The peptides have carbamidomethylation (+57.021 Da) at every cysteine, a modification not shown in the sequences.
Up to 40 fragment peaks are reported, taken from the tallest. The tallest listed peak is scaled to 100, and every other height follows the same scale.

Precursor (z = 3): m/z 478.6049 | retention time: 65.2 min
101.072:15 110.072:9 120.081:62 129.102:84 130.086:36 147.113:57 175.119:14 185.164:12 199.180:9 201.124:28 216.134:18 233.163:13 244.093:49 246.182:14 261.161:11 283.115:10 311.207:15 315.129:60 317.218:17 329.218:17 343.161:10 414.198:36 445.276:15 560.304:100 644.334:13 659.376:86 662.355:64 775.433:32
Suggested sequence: SKLFADIVDQAVK, 99%
Error: +0.2 ppm
Bond coverage: 9 of 12
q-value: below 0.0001
Precursor neutral mass: 1432.793 Da
Residues whose order the peaks leave open: S1-K2, F4-D6
Explained peaks: 147.113 (y1 +K), 246.182 (y2 +V), 317.218 (y3 +A), 445.276 (y4 +Q), 560.304 (y5 +D), 659.376 (y6 +V), 216.134 (b2 +SK), 329.218 (b3 +L), 662.355 (b6 +FAD), 775.433 (b7 +I), 129.102 (y1-H2O), 130.086 (y1-NH3), 311.207 (b3-H2O), 644.334 (b6-H2O), 233.163 (int LF-CO), 244.093 (int DQ), 261.161 (int LF), 315.129 (int DQA), 343.161 (int VDQ), 414.198 (int VDQA), 101.072 (immonium Q), 120.081 (immonium F)

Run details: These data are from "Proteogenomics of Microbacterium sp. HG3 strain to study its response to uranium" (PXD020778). Organism: Microbacterium sp. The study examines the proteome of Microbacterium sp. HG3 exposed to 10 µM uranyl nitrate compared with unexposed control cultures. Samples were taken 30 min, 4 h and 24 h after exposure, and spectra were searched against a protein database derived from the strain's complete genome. The protease used was trypsin. What were the spectra measured on? Q Exactive HF.